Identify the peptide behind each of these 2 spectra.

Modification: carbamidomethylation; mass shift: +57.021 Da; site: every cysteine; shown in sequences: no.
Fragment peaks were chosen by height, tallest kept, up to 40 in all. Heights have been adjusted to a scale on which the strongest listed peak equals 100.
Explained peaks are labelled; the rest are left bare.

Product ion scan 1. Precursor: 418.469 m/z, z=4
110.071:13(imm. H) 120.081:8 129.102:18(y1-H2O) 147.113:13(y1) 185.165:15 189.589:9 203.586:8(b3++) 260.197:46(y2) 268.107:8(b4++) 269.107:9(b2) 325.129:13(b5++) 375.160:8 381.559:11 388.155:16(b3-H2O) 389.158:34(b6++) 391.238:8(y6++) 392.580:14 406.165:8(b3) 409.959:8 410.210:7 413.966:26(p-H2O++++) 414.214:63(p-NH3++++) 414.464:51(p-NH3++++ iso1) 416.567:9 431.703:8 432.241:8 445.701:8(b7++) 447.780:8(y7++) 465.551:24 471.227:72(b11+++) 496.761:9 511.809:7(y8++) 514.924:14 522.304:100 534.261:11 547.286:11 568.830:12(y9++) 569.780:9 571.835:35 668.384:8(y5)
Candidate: HMHENQIIHRDLK
Estimated confidence: very strong
Intensity explained: 58%
Measured neutral mass: 1669.847 Da
Order taken from the database: H1-M2, H9-D11

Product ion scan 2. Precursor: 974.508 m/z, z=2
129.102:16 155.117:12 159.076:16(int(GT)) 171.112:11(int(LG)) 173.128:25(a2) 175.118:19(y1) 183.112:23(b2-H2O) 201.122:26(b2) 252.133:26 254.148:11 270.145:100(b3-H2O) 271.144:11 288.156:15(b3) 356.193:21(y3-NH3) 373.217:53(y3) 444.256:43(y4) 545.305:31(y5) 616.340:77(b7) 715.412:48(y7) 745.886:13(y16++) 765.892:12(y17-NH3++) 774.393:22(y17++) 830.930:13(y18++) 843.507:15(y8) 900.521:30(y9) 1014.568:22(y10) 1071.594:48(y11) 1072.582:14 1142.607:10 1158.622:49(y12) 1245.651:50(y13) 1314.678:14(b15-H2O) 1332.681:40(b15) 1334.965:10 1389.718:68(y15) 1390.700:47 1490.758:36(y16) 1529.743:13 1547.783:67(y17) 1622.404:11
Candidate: LSSLGTGSSSGNGKVATAPTR
Estimated confidence: very strong
Intensity explained: 85%
Measured neutral mass: 1947.001 Da
Order taken from the database: L1-S2, P19-T20

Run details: The technique used to fragment the peptides was HCD. Sample: chemically synthesised peptides.